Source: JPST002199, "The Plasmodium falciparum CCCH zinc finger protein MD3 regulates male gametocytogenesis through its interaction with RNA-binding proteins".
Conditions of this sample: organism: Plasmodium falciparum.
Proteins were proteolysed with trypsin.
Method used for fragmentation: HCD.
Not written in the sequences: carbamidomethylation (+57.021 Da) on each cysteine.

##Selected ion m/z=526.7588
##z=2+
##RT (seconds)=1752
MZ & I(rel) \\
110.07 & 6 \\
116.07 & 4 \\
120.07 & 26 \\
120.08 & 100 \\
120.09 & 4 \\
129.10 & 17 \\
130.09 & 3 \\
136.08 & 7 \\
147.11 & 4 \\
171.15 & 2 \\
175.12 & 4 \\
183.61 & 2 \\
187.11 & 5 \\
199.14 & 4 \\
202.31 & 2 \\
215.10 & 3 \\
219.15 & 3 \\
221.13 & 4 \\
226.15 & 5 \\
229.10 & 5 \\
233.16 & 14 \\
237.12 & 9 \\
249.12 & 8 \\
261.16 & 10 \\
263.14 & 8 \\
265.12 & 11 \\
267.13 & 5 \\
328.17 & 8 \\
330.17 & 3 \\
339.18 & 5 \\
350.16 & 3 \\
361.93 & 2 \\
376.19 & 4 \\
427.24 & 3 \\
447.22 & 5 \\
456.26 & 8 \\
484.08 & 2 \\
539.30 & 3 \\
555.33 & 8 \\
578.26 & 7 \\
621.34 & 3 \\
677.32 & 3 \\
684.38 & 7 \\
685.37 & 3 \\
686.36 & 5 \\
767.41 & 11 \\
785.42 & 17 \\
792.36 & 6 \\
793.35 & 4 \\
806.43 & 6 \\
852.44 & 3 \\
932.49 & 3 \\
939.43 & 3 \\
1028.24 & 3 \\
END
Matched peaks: 120.08 [imm F] | 129.10 [y1-H2O] | 130.09 [y1-NH3] | 147.11 [y1] | 233.16 [a2] | 261.16 [b2] | 376.19 [b3] | 447.22 [y4] | 578.26 [y5] | 677.32 [y6] | 792.36 [b7] | 939.43 [y8]
Peptide candidates: {"IFDVMGENK": "99%"}
Chemical formula: C46H73N11O15S
Mass error: +2.1 ppm
Explained intensity: 43%
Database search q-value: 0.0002
Neutral mass: 1051.503 Da
Residues whose order the peaks leave open: G6-E7